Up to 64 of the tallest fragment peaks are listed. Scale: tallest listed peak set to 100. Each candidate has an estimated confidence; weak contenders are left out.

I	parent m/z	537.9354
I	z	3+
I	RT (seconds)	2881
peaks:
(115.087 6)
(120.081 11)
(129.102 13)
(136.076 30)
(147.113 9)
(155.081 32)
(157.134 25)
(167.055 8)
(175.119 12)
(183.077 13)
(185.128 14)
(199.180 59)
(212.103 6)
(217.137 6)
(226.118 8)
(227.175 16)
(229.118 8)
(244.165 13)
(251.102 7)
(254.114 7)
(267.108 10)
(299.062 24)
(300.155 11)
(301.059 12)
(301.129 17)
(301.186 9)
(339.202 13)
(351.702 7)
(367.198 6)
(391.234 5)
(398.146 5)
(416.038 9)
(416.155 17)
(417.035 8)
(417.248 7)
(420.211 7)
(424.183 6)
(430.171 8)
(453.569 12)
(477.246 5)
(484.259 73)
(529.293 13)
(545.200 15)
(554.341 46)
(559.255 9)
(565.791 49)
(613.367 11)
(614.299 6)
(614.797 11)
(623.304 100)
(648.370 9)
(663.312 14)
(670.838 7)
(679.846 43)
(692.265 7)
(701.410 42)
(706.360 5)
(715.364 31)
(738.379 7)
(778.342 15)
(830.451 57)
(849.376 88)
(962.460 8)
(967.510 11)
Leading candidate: (pyro)-QAALDYHEFPRPGK (99%)
Mods: cyclisation to pyroglutamate on the N-terminus; Share of listed intensity explained: 66%; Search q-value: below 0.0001
Annotated peaks: y1 147.113, y3 301.186, y5 554.341, y6 701.410, y7 830.451, y8 967.510, y8++ 484.259, y9++ 565.791, y10++ 623.304, y11++ 679.846, y11+++ 453.569, y12++ 715.364, y12+++ 477.246, b2 183.077, b3 254.114, b4 367.198, y1-H2O 129.102, y10-H2O++ 614.299, y10-NH3++ 614.797, y11-H2O++ 670.838, y12-H2O++ 706.360, a2 155.081, a3 226.118, a4 339.202, AL-CO internal 157.134, AL internal 185.128, LD internal 229.118, HE internal 267.108, ALD internal 300.155, YH internal 301.129, DYH internal 416.155, YHE internal 430.171, DYHE internal 545.200, immonium F 120.081, immonium Y 136.076

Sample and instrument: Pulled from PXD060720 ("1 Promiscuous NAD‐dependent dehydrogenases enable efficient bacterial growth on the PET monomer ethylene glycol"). Taxonomy: Paracoccus denitrificans SD1. Enzyme: trypsin. MS instrument: Orbitrap Exploris 480 | fragmentation: HCD.